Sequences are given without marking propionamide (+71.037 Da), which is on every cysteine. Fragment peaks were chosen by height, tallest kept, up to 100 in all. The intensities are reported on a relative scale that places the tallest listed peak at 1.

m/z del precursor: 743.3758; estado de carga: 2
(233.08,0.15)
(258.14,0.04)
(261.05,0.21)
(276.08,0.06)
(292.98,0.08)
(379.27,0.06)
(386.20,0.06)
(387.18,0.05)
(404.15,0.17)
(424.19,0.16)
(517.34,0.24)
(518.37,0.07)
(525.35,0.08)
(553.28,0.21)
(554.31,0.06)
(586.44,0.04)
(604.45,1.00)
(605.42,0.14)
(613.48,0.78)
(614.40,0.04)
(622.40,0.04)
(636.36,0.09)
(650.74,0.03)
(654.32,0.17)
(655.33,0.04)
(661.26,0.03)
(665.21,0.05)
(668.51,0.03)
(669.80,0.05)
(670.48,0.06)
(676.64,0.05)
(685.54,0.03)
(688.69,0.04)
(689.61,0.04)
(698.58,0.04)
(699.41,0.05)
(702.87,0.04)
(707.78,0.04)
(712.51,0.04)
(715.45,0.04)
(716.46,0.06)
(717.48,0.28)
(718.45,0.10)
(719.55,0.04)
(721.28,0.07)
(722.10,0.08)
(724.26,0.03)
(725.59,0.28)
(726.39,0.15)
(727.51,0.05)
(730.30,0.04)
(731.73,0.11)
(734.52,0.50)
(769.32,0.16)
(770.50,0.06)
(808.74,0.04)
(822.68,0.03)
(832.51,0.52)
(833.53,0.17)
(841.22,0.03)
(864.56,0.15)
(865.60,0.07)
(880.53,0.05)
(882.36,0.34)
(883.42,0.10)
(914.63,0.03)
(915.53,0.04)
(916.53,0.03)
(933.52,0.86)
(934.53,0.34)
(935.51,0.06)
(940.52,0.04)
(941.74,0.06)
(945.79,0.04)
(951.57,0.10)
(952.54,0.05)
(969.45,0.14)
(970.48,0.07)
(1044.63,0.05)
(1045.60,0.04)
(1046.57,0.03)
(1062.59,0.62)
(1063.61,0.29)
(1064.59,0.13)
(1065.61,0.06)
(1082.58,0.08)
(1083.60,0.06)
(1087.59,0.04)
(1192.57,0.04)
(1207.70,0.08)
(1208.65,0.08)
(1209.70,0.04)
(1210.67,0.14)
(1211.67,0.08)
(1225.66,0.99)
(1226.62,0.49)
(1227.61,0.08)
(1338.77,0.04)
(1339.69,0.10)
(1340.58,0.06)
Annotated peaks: y2+ (276.08), y3+ (404.15), y4+ (517.34), y5+ (604.45), y6+ (717.48), y7+ (832.51), y8+ (933.52), y9+ (1062.59), y10+ (1225.66), y10++ (613.48), y11+ (1338.77), b2+ (261.05), b3+ (424.19), b4+ (553.28), b5+ (654.32), b6+ (769.32), b7+ (882.36), b8+ (969.45), b9+ (1082.58), b10+ (1210.67), b11+ (1339.69), y2-H2O+ (258.14), y3-H2O+ (386.20), y6-H2O+ (699.41), y8-H2O+ (915.53), y9-H2O+ (1044.63), b5-H2O+ (636.36), b10-H2O+ (1192.57), a2+ (233.08), a4+ (525.35), precursor-H2O++ (734.52), y4+ M+1 (518.37), b4+ M+1 (554.31), y5+ M+1 (605.42), b5+ M+1 (655.33), y6+ M+1 (718.45), b6+ M+1 (770.50), y7+ M+1 (833.53), b7+ M+1 (883.42), y8+ M+1 (934.53), b8+ M+1 (970.48), y9+ M+1 (1063.61), b9+ M+1 (1083.60), b10+ M+1 (1211.67), y10+ M+1 (1226.62), b11+ M+1 (1340.58)
Top hit: FLYETDLSLQEK 0.99
Modified residues: none | Chemical formula: C68H104N14O23 | Monoisotopic mass: 1484.7399 Da | Mass error: -1.9 ppm | Bonds covered: 11 of 11 | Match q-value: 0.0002 | Observed mass: 1484.737 Da | Order not shown by the fragments: none

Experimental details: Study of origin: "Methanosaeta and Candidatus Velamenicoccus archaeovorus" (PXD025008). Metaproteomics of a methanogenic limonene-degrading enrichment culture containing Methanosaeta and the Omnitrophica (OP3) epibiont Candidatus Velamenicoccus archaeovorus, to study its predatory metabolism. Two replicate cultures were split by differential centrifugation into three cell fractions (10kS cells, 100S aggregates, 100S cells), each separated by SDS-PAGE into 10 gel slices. The proteins had been digested by trypsin. MS/MS on LTQ Orbitrap Velos, fragmentation by CID. The fragment scans are low resolution (about ±0.5 m/z).